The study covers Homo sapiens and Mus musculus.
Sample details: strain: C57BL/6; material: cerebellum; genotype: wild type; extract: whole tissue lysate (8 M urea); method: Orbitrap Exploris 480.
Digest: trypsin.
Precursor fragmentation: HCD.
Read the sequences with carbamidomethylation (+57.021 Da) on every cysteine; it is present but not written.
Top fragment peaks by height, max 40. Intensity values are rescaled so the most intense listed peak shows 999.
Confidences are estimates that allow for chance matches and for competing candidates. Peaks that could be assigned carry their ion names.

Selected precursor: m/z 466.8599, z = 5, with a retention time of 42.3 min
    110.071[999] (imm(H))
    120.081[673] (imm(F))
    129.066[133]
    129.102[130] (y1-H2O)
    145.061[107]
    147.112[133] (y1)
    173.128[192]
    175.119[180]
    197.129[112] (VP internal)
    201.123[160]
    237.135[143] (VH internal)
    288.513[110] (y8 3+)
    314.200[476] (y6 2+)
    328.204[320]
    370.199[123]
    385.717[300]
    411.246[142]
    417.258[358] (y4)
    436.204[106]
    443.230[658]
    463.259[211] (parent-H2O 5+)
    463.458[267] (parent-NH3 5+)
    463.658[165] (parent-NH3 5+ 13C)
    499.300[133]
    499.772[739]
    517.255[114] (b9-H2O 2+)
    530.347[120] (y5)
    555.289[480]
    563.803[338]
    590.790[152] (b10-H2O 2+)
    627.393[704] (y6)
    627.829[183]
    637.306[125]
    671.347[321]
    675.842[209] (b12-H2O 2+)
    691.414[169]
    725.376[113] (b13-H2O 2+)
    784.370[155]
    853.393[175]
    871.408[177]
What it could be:
  EDLEGHRTLFIGVHVPLGGRK (prob. 90%)
Modifications: none
Formula: C104H168N32O29
Precursor error: -1.0 ppm
Cleavages seen: 5 of 20
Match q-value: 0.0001
Neutral mass: 2329.263 Da